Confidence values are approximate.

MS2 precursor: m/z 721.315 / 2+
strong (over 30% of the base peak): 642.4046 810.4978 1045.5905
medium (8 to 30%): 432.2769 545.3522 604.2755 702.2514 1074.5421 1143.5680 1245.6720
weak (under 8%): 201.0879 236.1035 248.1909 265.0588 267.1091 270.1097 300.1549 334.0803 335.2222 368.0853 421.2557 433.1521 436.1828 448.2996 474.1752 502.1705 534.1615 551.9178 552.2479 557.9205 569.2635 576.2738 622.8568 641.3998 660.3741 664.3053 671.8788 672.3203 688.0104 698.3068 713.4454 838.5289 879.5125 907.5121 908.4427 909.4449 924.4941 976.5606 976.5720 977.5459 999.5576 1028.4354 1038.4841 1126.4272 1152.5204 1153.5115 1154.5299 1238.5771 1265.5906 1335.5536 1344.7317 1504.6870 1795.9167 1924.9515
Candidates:
1. AES(ph)PS(ph)PAPPPGLR(+6) 99%
PTMs: phosphorylation on S3, phosphorylation on S5 and a heavy SILAC label on R13; Formula: C50[13C]6H92N16O24P2; Matched intensity: 48%; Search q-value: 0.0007; Organism: Homo sapiens; Measured neutral mass: 1440.615 Da; Order taken from the database: A1-E2, P4-S5, P10-R13
Assignments: 642.4046 y6; 810.4978 y8; 1143.5680 y11-98; 545.3522 y5; 702.2514 b7-98; 1074.5421 y10; 976.5720 y10-98; 448.2996 y4; 534.1615 b5-98; 713.4454 y7; 368.0853 b3; 270.1097 b3-98; 879.5125 y9-98; 265.0588 internal S(ph)P; 433.1521 internal PS(ph)PA; 201.0879 b2

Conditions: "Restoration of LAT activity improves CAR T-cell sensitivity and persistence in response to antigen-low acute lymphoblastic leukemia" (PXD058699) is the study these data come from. The sample was sourced from Homo sapiens. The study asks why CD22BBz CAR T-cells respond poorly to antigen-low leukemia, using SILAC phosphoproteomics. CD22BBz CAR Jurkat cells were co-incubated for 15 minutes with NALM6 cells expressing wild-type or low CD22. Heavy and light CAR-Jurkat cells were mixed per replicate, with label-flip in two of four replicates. The proteins underwent trypsin digestion. Measurements were performed with Q Exactive HF-X as the instrument. The software merged each recognised isotope cluster into one peak at charge 1.